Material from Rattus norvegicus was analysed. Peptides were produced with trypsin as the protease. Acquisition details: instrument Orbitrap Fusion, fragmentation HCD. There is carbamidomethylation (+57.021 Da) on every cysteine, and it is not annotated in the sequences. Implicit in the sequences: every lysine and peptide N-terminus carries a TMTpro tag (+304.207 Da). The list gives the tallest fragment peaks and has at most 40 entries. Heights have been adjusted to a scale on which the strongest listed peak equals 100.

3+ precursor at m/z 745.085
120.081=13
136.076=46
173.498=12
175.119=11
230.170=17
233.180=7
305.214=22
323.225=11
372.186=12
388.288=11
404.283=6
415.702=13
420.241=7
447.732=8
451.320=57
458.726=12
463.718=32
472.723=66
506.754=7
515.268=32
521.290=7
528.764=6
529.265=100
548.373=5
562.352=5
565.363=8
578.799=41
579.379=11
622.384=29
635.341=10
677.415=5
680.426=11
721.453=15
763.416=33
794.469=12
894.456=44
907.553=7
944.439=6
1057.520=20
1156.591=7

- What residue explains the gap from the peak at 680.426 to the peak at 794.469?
  Peak-to-peak difference 114.043; matches asparagine (N), residue mass 114.043.

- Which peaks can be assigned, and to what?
  451.32 is y1 +K, 579.38 is y2 +Q, 680.43 is y3 +T, 794.47 is y4 +N, 907.55 is y5 +L, 521.29 is b2 +TD, 763.42 is b4 +LE, 894.46 is b5 +M, 1057.52 is b6 +Y, 1156.59 is b7 +V, 562.35 is y2-NH3, 136.08 is imm(Y), 305.21 is intact tag

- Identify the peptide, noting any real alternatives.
  - TDLEMYVAVLNTQK (prob. 98%)

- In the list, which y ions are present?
  y1, y2, y3, y4 and y5.

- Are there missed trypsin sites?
  No site was missed.